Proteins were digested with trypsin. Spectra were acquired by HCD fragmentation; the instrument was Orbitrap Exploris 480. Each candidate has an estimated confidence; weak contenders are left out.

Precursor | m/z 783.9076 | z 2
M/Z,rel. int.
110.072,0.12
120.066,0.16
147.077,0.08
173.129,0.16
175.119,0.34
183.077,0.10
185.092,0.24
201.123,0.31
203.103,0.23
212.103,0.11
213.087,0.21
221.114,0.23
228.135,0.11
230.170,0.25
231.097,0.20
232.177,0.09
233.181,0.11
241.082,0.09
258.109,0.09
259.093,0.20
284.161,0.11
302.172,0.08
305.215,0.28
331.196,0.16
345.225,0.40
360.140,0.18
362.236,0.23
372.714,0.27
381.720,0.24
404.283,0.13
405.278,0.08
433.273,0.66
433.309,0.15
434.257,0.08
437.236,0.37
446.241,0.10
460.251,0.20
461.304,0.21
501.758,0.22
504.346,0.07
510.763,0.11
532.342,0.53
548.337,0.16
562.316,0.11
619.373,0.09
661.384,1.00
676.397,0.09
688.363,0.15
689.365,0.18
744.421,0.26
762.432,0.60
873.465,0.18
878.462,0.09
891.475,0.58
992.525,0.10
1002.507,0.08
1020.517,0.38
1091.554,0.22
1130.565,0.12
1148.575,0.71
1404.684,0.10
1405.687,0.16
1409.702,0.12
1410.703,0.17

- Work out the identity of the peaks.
  - 120.066: y1
- 173.129: internal-VT-CO
- 201.123: internal-VT
- 203.103: y2-H2O
- 213.087: internal-ET-H2O
- 221.114: y2
- 228.135: internal-AGV
- 231.097: internal-ET
- 241.082: internal-EE-H2O
- 258.109: internal-EAG
- 259.093: internal-EE
- 302.172: y3-H2O
- 305.215: tag ion
- 360.140: internal-ETE
- 405.278: a1
- 433.273: b1
- 504.346: a2
- 532.342: b2
- 661.384: b3
- 744.421: b4-H2O
- 762.432: b4
- 873.465: b5-H2O
- 891.475: b5
- 992.525: a6
- 1002.507: b6-H2O
- 1020.517: b6
- 1091.554: b7
- 1130.565: b8-H2O
- 1148.575: b8

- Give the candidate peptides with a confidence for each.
  [+304.2071]-QVETEEAGVVTT - near certain, 99%

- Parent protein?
  PC4 and SFRS1-interacting protein (PSIP1, O75475), residues 156 to 167.

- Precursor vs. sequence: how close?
  That is an error of -6.6 ppm, since the calculated m/z is 783.9127.

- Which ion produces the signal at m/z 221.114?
  m/z 221.114 is assigned as y2, that is, the last 2 residues (TT), charge 1+.

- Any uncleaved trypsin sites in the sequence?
  No site was missed.